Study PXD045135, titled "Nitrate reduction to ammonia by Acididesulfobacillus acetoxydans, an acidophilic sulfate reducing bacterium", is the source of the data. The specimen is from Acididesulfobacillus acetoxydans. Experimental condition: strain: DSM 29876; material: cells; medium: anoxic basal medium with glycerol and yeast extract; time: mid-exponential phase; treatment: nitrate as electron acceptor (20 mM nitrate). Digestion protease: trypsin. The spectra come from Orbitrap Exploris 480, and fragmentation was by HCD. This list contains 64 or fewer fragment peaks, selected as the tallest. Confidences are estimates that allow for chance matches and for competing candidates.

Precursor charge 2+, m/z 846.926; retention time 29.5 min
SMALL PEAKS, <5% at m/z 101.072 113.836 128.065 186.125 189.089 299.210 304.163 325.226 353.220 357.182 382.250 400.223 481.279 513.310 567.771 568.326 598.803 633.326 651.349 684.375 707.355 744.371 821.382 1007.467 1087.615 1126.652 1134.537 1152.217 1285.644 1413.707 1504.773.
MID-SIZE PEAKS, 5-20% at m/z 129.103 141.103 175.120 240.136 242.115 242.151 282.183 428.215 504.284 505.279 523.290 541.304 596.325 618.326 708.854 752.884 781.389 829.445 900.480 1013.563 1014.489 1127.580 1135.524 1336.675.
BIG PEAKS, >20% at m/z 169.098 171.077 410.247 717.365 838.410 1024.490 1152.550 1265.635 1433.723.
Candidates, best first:
1. STAPALQWGYNSLER - confident
Modified residues: none
Elemental formula: C75H113N21O24
Monoisotopic mass: 1691.8267 Da
Intensity explained: 83%
Cleavages seen: 12 of 14
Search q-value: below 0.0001
Protein: Small ribosomal subunit protein uS12 (rpsL, A0A8S0XAM9)
Order taken from the database: S1-T2, S12-L13
What each peak is:
  101.072 Imm-Q
  141.103 internal-AP-CO
  169.098 internal-AP
  171.077 b2-H2O
  175.120 y1
  189.089 b2
  240.136 internal-APA
  242.115 b3-H2O
  242.151 internal-LQ
  282.183 internal-PAL
  304.163 y2
  353.220 internal-APAL
  357.182 b4
  400.223 y3-NH3
  428.215 b5
  504.284 y4
  513.310 a6
  523.290 b6-H2O
  541.304 b6
  567.771 y9-H2O^2+
  596.325 internal-PALQW
  618.326 y5
  633.326 y10^2+
  651.349 b7-H2O
  708.854 y12-NH3^2+
  717.365 y12^2+
  744.371 y13-NH3^2+
  752.884 y13^2+
  781.389 y6
  821.382 y7-NH3
  838.410 y7
  1007.467 y8-NH3
  1024.490 y8
  1134.537 y9-H2O
  1135.524 y9-NH3
  1152.550 y9
  1265.635 y10
  1336.675 y11
  1433.723 y12
  1504.773 y13
Probably mixed in: ALREDVGTGDLSAQILAPDLTGQAK, charge 3, m/z 847.12; its peaks: b6 684.375, y8 829.445, y9 900.480, y10 1013.563, b10 1014.489, y11 1126.652, b11 1127.580, b13 1285.644, b14 1413.707